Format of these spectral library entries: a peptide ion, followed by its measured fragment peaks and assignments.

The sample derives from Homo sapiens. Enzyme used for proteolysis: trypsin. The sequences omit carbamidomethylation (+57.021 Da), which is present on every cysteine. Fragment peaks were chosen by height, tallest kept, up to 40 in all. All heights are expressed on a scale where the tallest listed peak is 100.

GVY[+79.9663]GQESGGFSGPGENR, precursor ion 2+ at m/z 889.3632
475.174 | 23
490.228 | 28
540.192 | 25
541.183 | 33
557.211 | 35
558.160 | 24 int Y[+79.9663]GQE
572.276 | 67 y5
629.300 | 100 y6
714.247 | 62 b6
716.328 | 61 y7
720.279 | 21
729.303 | 23
757.256 | 21
783.276 | 23 b7-H2O
801.284 | 41 b7
811.323 | 21 y15++
825.284 | 37
838.366 | 28
839.870 | 24
839.900 | 42
843.339 | 32
855.857 | 24
863.407 | 21 y8
870.765 | 48
870.815 | 29
878.292 | 33
880.361 | 52 precursor-H2O++
880.869 | 65 precursor-H2O++ isotope
881.347 | 35
891.394 | 30
977.437 | 22 y10
1019.344 | 22
1033.353 | 22
1062.559 | 23
1064.459 | 28
1064.486 | 51 y11
1066.502 | 21
1193.514 | 23 y12
1378.625 | 21 y14
1506.607 | 30
Estimated confidence: 99%

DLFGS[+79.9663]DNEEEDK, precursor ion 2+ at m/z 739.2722
262.143 | 11 y2
372.094 | 11 int FGS[+79.9663]
376.185 | 14 b3
389.154 | 11
429.142 | 15
520.218 | 15 y4
521.233 | 14
567.223 | 10
572.916 | 17
576.229 | 83 y10-H3PO4++
603.245 | 10
616.212 | 17 y10-H2O++
616.698 | 11 y10-NH3++
616.722 | 11
620.784 | 13
625.218 | 100 y10++
631.732 | 11
632.259 | 12
634.617 | 13
650.282 | 13
672.953 | 19
681.289 | 11
690.209 | 11
690.282 | 32 precursor-H3PO4++
690.295 | 23
691.387 | 11
726.309 | 11
729.341 | 13
761.261 | 10
763.310 | 16 y6
826.300 | 10
877.309 | 11
893.382 | 17
902.387 | 14
951.415 | 21
1004.380 | 88 y9-H3PO4
1045.333 | 26 y8
1102.363 | 80 y9
1103.385 | 14
1151.449 | 25 y10-H3PO4
Estimated confidence: 99%

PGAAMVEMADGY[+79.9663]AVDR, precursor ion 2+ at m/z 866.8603
352.202 | 34
390.224 | 28
428.191 | 28 b5
460.252 | 29 y4
527.266 | 48 b6
528.164 | 28
546.285 | 26
574.193 | 27
593.002 | 25
610.791 | 26
649.323 | 33
656.304 | 27 b7
680.596 | 44
686.267 | 32 y5-NH3
707.651 | 36
712.252 | 43
719.283 | 25
748.327 | 36
760.310 | 30 y6
769.789 | 37
777.905 | 31
787.354 | 36 b8
794.638 | 38
794.966 | 49
811.394 | 29
814.361 | 41
816.915 | 44
817.330 | 36
817.878 | 35 precursor-H3PO4++
819.406 | 100
820.280 | 44
858.253 | 34
858.841 | 44
875.322 | 33 y7
951.485 | 41
1115.214 | 32
1116.527 | 27
1188.438 | 55 y10-H2O
1206.449 | 52 y10
1443.558 | 27 b14
Estimated confidence: 99%